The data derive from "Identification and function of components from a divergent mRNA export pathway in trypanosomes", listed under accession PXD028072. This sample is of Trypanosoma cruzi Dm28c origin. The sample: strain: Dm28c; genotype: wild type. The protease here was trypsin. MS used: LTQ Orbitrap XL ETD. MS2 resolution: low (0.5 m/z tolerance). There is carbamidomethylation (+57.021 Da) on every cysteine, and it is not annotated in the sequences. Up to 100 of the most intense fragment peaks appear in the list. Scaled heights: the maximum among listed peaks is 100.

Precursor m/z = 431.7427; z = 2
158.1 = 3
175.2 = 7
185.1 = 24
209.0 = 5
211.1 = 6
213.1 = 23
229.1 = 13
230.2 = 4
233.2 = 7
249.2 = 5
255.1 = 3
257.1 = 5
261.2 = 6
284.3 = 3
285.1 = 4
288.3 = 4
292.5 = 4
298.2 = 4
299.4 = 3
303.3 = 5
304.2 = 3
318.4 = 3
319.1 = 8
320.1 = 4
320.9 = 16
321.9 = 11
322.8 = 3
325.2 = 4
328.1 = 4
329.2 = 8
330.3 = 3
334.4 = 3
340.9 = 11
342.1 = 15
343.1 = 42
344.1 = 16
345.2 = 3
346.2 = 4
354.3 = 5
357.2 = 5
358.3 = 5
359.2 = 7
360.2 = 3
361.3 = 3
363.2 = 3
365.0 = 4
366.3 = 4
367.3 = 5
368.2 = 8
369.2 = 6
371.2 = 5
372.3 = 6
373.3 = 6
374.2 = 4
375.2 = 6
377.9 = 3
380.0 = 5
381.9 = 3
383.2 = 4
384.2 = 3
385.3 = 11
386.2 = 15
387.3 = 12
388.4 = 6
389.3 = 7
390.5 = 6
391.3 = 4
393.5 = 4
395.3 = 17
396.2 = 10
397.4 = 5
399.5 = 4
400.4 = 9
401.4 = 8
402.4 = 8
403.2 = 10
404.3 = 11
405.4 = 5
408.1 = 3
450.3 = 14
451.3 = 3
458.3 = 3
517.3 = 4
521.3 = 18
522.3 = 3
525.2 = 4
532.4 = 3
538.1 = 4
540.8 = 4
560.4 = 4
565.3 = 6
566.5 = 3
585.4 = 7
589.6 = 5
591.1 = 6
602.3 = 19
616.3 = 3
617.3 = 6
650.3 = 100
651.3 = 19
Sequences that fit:
1) LVEAFQR (98%)
Formula: C39H63N11O11
Theoretical neutral mass: 861.4709 Da
Precursor mass error: -0.0 ppm
Share of listed intensity explained: 32%
Backbone bonds with an ion: 5 of 6
Source protein: carbonic anhydrase (TCDM_04595, V5BKV6)
Organism: Trypanosoma cruzi
Fragment matches: y1 at 175.2; y3 at 450.3; y4 at 521.3; y5 at 650.3; b2 at 213.1; b3 at 342.1; b5 at 560.4; b4-H2O at 395.3; a2 at 185.1; a4 at 385.3; y3 13C at 451.3; y4 13C at 522.3; y5 13C at 651.3